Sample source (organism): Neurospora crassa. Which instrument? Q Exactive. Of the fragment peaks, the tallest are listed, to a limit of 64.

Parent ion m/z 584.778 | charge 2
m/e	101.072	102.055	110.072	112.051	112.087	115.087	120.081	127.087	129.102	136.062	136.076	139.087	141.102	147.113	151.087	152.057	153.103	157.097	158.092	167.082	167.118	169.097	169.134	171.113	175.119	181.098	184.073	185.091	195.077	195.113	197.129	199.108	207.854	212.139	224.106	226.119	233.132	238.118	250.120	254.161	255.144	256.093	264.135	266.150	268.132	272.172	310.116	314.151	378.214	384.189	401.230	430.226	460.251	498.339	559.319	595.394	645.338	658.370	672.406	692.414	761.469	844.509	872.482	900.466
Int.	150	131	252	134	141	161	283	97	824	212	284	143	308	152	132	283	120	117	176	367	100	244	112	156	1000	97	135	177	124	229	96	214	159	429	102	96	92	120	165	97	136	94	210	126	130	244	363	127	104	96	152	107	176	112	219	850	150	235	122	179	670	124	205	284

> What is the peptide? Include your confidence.
1. KT(ph)PS(ph)PPLLR (0.99)

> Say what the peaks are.
175.119: y1, 498.339: y4, 595.394: y5, 430.226: y7(2+), 310.116: b2, 158.092: y1-NH3, 761.469: y7-H3PO4, 212.139: b2-H3PO4, 112.087: immonium R-NH3

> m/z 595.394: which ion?
Ion y5 is the peak at m/z 595.394: the last 5 residues (PPLLR), charge 1+.